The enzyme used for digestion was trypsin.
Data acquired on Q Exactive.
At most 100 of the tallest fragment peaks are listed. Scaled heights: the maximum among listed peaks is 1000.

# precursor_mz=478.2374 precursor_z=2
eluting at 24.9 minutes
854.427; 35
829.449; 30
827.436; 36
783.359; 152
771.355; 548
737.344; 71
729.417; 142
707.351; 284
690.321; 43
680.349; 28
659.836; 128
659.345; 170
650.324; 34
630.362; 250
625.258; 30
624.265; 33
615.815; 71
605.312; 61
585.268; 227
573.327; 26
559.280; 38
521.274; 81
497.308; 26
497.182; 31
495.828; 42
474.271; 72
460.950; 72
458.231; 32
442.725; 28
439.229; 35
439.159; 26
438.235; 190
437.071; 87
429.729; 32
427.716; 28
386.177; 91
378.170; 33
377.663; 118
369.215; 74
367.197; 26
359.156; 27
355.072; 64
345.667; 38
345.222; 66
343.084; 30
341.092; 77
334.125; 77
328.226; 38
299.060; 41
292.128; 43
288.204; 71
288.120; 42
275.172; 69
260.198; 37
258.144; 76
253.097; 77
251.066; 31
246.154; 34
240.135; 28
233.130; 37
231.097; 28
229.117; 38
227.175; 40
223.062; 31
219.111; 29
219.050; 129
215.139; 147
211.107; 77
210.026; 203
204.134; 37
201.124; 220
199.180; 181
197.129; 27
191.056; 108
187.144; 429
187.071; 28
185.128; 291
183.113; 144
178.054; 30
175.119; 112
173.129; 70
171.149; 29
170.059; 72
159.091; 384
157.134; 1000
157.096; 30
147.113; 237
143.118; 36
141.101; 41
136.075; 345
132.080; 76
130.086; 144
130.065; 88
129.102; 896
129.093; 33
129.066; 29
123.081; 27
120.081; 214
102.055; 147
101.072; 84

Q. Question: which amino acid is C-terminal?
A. The residue is lysine (K).

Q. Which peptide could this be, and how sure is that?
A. ALWM(ox)YQK, high

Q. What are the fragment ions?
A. 157.134 = a(2) | 129.102 = y(1)-H2O | 771.355 = y(5) | 159.091 = imm(W) | 136.075 = imm(Y) | 185.128 = b(2) | 707.351 = y(5)-CH4SO | 147.113 = y(1) | 585.268 = y(4) | 438.235 = y(3) | 130.086 = y(1)-NH3 | 377.663 = y(5)-NH3++ | 386.177 = y(5)++ | 101.072 = imm(Q) | 521.274 = y(4)-CH4SO | 258.144 = y(2)-NH3 | 275.172 = y(2) | 497.182 = int(WM(ox)Y) | 442.725 = y(6)++

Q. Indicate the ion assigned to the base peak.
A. The ion observed at m/z 157.134 is a(2). It represents the first 2 residues (AL), charge 1+, minus CO.

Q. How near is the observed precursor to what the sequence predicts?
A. Against the calculated m/z of 478.2389, the error is -3.2 ppm.

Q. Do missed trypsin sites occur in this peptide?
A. No missed sites.